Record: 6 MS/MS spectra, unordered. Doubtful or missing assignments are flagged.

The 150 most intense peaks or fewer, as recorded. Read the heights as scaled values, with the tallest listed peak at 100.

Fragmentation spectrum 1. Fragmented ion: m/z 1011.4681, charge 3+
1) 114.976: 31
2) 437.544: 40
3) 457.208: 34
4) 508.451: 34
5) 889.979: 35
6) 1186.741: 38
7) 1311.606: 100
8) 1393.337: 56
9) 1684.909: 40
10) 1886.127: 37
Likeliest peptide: VM(ox)YAVFADDEGEFYVFSVKYYSTER picked at isotope +1 - 0.50; something else - 0.50
Assignments: 1311.61 y22++

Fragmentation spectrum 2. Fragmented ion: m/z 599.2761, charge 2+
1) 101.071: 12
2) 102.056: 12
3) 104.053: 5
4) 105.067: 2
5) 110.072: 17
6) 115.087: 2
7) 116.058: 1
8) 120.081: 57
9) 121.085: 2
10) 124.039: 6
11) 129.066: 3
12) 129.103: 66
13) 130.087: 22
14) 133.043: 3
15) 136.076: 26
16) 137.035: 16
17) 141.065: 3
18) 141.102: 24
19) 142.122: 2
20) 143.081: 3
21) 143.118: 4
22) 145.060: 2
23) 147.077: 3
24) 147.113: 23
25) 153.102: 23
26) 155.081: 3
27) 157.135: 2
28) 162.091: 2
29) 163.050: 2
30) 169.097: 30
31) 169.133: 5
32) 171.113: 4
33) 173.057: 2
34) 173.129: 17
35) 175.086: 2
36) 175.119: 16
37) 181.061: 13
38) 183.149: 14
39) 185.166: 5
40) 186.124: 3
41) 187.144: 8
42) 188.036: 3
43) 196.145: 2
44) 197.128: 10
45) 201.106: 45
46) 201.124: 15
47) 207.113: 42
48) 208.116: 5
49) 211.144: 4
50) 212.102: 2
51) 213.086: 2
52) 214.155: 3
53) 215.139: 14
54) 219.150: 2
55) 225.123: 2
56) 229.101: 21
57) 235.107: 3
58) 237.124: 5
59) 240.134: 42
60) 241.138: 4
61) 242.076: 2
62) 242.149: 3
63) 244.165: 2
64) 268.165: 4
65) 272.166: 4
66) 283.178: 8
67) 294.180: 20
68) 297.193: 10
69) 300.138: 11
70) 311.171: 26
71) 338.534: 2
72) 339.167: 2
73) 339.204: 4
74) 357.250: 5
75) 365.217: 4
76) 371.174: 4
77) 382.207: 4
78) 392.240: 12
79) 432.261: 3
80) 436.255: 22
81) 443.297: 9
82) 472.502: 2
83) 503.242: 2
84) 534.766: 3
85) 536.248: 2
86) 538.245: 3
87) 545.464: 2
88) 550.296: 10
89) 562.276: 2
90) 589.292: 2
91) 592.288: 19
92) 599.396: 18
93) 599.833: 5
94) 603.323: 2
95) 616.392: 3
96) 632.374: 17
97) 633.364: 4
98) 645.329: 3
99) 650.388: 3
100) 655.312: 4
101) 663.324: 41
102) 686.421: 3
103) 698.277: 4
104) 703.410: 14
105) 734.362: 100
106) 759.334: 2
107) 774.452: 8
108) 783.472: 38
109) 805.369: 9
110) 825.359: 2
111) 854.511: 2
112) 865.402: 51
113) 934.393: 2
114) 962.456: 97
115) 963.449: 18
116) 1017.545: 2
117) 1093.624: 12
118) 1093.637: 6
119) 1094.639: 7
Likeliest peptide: SFPMAAC(cam)VTGR picked at isotope +1 - 0.90
Assignments: 104.05 M immonium | 120.08 F immonium | 121.09 F immonium isotope | 133.04 C(cam) immonium | 175.12 y1 | 207.11 a2 | 208.12 a2 isotope | 235.11 b2 | 300.14 int(PMA) | 371.17 int(PMAA) | 432.26 y4 | 592.29 y5 | 663.32 y6 | 734.36 y7 | 865.40 y8 | 962.46 y9

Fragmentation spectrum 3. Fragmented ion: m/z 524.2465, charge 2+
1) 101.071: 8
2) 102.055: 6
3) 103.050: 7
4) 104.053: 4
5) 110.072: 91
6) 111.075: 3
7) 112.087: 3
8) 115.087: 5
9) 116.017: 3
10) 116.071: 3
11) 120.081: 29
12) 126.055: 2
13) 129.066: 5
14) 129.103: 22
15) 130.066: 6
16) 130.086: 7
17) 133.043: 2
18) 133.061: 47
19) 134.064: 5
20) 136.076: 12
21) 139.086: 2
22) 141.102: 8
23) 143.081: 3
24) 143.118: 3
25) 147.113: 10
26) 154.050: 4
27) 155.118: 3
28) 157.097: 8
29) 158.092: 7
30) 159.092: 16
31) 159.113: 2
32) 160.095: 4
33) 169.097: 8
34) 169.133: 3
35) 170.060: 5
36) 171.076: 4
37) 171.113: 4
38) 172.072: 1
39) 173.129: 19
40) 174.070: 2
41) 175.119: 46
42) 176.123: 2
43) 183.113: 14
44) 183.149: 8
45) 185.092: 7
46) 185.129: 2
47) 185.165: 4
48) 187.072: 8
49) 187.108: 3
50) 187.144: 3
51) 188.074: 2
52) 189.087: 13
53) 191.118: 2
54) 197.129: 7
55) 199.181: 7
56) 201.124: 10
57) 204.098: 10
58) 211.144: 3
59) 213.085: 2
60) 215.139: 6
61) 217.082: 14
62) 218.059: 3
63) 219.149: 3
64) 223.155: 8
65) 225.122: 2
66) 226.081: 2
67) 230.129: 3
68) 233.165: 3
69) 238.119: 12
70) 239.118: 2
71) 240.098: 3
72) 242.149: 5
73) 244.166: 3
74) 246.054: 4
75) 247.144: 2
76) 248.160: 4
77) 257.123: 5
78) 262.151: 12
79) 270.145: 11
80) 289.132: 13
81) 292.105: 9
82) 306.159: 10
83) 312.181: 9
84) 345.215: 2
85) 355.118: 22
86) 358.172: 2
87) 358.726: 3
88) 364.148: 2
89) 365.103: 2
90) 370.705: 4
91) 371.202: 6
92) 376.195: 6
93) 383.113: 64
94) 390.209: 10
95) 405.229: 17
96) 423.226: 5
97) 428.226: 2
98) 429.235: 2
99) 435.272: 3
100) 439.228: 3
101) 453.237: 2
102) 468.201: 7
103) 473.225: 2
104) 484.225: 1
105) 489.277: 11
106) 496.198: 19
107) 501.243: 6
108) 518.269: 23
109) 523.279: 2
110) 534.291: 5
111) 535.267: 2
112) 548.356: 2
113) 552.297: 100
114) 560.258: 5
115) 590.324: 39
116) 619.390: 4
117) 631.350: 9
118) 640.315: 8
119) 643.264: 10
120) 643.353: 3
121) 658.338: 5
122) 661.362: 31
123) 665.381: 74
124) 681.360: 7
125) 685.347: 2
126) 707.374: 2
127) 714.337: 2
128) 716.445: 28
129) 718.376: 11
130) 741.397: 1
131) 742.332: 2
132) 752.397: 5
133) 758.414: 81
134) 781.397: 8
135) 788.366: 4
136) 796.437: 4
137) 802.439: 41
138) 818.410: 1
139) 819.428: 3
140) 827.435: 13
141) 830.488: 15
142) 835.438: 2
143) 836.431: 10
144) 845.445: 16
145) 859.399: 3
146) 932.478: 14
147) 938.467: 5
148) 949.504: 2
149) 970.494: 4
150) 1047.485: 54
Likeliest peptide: (fo)-GC(cam)HIFVMR - 0.90
Assignments: 110.07 H immonium | 111.08 H immonium isotope | 112.09 R-NH3 immonium | 120.08 F immonium | 133.04 C(cam) immonium | 158.09 y1-NH3 | 175.12 y1 | 176.12 y1 isotope | 218.06 a2 | 246.05 b2 | 289.13 y2-NH3 | 306.16 y2 | 355.12 a3 | 365.10 b3-H2O | 383.11 b3 | 405.23 y3 | 468.20 a4 | 473.23 y7-NH3++ | 496.20 b4 | 535.27 y4-NH3 | 552.30 y4 | 643.26 b5 | 665.38 y5 | 714.34 a6 | 742.33 b6 | 802.44 y6 | 1047.49 prec

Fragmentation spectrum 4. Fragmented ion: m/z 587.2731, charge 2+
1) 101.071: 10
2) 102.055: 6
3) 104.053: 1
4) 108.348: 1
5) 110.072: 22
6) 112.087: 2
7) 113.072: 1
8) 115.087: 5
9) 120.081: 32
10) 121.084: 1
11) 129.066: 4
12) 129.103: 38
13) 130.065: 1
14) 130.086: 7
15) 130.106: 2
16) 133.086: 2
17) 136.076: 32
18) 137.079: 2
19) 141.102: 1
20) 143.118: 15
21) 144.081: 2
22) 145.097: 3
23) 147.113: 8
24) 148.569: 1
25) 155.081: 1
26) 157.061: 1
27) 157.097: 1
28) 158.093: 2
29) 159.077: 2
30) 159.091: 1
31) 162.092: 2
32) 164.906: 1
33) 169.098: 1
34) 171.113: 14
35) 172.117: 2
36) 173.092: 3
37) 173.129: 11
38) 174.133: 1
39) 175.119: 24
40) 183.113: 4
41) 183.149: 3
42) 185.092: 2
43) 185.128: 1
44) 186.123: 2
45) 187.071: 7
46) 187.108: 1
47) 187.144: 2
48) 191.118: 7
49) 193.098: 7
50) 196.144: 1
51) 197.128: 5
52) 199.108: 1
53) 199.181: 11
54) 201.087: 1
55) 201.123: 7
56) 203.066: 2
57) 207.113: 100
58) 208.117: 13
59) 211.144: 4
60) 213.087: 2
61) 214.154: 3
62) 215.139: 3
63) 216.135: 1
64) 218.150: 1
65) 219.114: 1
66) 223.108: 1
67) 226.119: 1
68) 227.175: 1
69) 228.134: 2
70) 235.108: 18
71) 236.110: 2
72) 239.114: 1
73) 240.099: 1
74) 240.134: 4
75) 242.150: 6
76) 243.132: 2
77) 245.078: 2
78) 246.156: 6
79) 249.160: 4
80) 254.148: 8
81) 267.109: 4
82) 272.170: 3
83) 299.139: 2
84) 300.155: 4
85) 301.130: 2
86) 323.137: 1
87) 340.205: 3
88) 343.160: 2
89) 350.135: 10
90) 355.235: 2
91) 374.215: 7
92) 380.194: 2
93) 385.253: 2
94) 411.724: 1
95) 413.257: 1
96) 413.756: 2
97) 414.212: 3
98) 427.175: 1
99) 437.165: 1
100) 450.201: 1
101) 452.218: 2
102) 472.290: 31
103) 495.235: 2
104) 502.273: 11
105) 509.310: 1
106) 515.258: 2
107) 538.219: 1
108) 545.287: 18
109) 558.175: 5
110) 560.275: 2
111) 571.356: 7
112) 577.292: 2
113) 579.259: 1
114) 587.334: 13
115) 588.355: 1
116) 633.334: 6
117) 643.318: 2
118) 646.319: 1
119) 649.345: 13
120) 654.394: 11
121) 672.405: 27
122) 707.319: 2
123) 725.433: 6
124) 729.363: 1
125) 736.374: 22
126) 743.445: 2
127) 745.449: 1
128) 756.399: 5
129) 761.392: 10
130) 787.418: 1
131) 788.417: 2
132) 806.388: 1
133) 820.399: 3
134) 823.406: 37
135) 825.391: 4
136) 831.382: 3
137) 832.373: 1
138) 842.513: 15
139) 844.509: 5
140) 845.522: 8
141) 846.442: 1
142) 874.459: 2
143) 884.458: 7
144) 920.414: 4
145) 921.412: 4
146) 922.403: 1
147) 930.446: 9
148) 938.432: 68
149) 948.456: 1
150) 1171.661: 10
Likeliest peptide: SFDSSFQQAR picked at isotope +1 - 0.99
Assignments: 101.07 Q immonium | 112.09 R-NH3 immonium | 120.08 F immonium | 121.08 F immonium isotope | 158.09 y1-NH3 | 175.12 y1 | 203.07 int(DS) | 207.11 a2 | 208.12 a2 isotope | 235.11 b2 | 236.11 b2 isotope | 246.16 y2 | 350.14 b3 | 374.22 y3 | 437.17 b4 | 450.20 int(SSFQ) | 502.27 y4 | 649.35 y5 | 736.37 y6 | 823.41 y7 | 920.41 y8-H2O | 921.41 y8-NH3 | 938.43 y8

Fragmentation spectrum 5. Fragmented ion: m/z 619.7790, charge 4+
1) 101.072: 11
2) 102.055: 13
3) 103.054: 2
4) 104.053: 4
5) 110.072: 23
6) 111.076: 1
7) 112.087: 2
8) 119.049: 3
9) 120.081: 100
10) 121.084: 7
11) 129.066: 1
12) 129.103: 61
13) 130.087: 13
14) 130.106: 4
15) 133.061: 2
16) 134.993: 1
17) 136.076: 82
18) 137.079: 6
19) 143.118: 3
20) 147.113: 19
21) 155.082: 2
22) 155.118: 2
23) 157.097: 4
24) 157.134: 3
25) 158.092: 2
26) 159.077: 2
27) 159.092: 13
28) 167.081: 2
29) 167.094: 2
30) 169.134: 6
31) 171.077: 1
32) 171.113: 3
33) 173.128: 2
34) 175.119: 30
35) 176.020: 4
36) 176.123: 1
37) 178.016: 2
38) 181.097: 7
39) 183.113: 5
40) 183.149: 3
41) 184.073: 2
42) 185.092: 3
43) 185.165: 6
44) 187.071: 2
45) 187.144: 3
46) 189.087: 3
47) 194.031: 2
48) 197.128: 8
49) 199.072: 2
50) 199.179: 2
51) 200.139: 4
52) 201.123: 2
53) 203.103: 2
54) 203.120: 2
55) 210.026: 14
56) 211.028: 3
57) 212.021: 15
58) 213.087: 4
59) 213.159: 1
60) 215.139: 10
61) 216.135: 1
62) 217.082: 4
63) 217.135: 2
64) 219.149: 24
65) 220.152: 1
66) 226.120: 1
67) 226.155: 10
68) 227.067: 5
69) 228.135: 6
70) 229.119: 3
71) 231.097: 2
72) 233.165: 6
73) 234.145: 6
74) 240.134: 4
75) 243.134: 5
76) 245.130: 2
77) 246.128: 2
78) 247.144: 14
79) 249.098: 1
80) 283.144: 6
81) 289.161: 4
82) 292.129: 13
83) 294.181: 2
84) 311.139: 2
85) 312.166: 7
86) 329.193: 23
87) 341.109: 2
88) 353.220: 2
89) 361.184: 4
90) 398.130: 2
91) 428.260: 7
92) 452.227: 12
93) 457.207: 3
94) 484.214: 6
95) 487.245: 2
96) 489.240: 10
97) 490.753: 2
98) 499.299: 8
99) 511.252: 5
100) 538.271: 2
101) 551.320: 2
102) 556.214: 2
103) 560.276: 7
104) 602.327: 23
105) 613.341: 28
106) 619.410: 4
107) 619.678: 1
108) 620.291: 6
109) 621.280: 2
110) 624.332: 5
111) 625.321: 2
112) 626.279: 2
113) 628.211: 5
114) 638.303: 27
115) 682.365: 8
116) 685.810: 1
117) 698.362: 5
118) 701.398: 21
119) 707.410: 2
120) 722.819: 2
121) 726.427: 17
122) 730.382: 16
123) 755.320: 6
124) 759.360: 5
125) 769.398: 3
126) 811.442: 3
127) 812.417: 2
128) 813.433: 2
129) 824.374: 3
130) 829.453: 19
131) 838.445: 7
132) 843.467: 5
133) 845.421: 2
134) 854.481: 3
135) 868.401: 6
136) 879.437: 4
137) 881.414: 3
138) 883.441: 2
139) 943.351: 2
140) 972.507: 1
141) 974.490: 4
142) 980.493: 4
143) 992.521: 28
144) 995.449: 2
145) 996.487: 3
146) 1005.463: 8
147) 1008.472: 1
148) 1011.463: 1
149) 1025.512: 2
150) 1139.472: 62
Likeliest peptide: FPSEKDQEAFYEHLEN(deam)NYSK - 0.85; something else - 0.15
Assignments: 101.07 Q immonium | 102.06 E immonium | 110.07 H immonium | 111.08 H immonium isotope | 120.08 F immonium | 121.08 F immonium isotope | 129.10 y1-H2O | 130.09 y1-NH3 | 130.11 y1-H2O isotope | 136.08 Y immonium | 137.08 Y immonium isotope | 147.11 y1 | 216.14 y2-H2O | 217.14 a2 | 234.15 y2 | 245.13 b2 | 511.25 y4 | 626.28 y5 | 722.82 y11++ | 755.32 y6 | 868.40 y7 | 1005.46 y8

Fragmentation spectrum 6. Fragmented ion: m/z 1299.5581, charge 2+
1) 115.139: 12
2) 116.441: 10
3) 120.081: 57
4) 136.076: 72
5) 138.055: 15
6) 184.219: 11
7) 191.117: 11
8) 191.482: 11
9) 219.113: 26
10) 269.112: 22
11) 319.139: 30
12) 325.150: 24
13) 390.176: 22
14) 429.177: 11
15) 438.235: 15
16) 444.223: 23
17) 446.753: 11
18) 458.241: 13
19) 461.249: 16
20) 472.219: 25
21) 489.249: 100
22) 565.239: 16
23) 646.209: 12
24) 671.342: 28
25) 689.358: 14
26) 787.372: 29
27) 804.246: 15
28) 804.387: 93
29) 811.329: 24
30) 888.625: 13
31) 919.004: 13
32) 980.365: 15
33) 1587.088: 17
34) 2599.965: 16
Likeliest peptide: AFGNVSLDPGNQGGAGGDAGAGDDDLYS picked at isotope +1 - 0.60; something else - 0.40
Assignments: 120.08 F immonium | 136.08 Y immonium | 191.12 a2 | 219.11 b2 | 269.11 y2 | 319.14 int(FGN) | 390.18 b4 | 461.25 a5 | 472.22 b5-NH3 | 489.25 b5 | 671.34 b7-H2O | 689.36 b7 | 787.37 b8-NH3 | 804.39 b8

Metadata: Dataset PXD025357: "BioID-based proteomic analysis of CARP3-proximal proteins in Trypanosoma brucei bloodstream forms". The sample under study is from Trypanosoma brucei. Digestion: trypsin. Instrument of acquisition: Q Exactive. The peak lists were processed by MaxQuant, which moves fragments of known charge to their 1+ m/z.